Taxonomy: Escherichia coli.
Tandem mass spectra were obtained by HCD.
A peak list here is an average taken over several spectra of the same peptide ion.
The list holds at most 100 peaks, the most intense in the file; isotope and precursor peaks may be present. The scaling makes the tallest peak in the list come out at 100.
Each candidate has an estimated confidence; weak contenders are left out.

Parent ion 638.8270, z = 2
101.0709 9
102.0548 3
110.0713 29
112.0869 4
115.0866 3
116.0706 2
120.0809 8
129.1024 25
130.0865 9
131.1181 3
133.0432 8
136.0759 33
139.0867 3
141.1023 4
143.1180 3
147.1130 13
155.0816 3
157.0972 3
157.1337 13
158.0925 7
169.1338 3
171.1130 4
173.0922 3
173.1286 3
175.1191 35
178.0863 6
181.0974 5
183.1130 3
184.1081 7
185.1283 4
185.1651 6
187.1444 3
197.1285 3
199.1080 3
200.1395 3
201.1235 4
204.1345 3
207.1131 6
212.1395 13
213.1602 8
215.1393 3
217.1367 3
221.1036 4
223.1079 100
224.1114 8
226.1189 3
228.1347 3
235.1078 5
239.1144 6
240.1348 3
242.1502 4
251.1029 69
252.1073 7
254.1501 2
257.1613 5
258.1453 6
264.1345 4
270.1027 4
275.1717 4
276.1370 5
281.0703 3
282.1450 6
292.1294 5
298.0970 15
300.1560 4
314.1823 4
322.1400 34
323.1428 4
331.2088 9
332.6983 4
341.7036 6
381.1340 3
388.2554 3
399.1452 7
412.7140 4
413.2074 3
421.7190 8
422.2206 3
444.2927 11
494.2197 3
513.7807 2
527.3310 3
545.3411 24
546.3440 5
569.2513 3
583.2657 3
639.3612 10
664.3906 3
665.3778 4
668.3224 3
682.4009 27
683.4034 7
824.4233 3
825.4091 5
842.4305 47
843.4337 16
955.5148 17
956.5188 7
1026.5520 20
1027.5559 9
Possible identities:
* SYAIC(+57.02)HTLGVR - 0.99
Formula: C55H89N17O16S
Explained intensity: 77%
Source protein: 5,10-methylenetetrahydrofolate reductase (metF, P0AEZ1)
Location: 283-293
Species: Escherichia coli
Stretches of unproven order: S1-Y2, G9-V10
Annotation:
y1+	175.1191
y3+	331.2088
y4+	444.2927
y5+	545.3411
y6+	682.4009
y6++	341.7036
y7+	842.4305
y7++	421.7190
y8+	955.5148
y9+	1026.5520
y9++	513.7807
b2+	251.1029
b3+	322.1400
y1-NH3+	158.0925
y2-NH3+	257.1613
y3-NH3+	314.1823
y5-H2O+	527.3310
y6-H2O+	664.3906
y6-NH3+	665.3778
y6-H2O++	332.6983
y7-H2O+	824.4233
y7-NH3+	825.4091
y7-H2O++	412.7140
y7-NH3++	413.2074
a2+	223.1079
int(GV-CO)	129.1024
int(LG-CO)	143.1180
int(GV)	157.0972
int(AI-CO)	157.1337
int(LG)	171.1130
int(AI)	185.1283
int(TL-CO)	187.1444
int(TL-H2O)	197.1285
int(YA-CO)	207.1131
int(TL)	215.1393
int(HT-H2O)	221.1036
int(YA)	235.1078
int(HT)	239.1144
int(C(+57.02)H-CO)	270.1027
int(C(+57.02)H)	298.0970
int(C(+57.02)HT-H2O)	381.1340
int(C(+57.02)HT)	399.1452
Imm-H	110.0713
Imm-R-NH3	112.0869
Imm-C(cam)	133.0432
Imm-Y	136.0759
a2+ isotope	224.1114
b2+ isotope	252.1073
b3+ isotope	323.1428
y7++ isotope	422.2206
y5+ isotope	546.3440
y6+ isotope	683.4034
y7+ isotope	843.4337
y8+ isotope	956.5188
y9+ isotope	1027.5559